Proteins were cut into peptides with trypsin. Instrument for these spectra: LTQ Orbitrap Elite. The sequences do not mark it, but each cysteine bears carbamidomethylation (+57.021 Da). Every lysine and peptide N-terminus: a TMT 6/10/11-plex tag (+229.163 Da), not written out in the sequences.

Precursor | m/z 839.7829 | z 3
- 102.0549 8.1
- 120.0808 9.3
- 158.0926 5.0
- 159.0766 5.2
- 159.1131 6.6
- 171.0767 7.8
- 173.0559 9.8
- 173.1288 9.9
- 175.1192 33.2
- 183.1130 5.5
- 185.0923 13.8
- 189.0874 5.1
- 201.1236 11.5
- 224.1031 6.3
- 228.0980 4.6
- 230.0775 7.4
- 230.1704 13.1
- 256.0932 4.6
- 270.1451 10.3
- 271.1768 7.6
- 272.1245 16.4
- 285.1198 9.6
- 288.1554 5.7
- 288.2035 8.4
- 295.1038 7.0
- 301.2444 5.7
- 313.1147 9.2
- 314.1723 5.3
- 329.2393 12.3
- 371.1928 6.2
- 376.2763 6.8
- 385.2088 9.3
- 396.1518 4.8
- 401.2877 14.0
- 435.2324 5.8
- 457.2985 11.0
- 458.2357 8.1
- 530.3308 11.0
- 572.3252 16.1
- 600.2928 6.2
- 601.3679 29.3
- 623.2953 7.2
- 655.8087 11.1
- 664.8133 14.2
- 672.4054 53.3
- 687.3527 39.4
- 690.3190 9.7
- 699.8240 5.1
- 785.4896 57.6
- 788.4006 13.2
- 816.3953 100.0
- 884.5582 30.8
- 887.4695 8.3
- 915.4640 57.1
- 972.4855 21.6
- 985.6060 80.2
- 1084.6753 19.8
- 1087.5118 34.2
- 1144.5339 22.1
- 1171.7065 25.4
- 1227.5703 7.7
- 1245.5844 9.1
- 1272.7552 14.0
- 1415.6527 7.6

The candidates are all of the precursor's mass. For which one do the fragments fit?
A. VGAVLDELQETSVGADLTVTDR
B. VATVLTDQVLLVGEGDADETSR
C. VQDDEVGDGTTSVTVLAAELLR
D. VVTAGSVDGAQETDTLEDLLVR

C
Matched b and y ions: 3 for A, 2 for B, 22 for C and 2 for D.

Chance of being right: 99%
Marked peaks: 102.0549 immonium E, 158.0926 y1-NH3, 159.0766 internal-GT, 171.0767 internal-TS-H2O, 173.0559 internal-GD, 173.1288 internal-VT-CO, 175.1192 y1, 183.1130 internal-VT-H2O, 189.0874 internal-TS, 201.1236 internal-VT, 230.0775 internal-GDG, 230.1704 tag ion, 270.1451 internal-TSV-H2O, 271.1768 y2-NH3, 272.1245 internal-VGD, 288.1554 internal-TSV, 288.2035 y2, 301.2444 a1, 314.1723 internal-AEL, 329.2393 b1, 385.2088 internal-LAAE, 401.2877 y3, 457.2985 b2, 530.3308 y4, 572.3252 b3, 601.3679 y5, 672.4054 y6, 687.3527 b4, 785.4896 y7, 788.4006 a5, 816.3953 b5, 884.5582 y8, 887.4695 a6, 915.4640 b6, 972.4855 b7, 985.6060 y9, 1084.6753 y10, 1087.5118 b8, 1144.5339 b9, 1171.7065 y11, 1227.5703 b10-H2O, 1245.5844 b10, 1272.7552 y12, 1415.6527 b12-H2O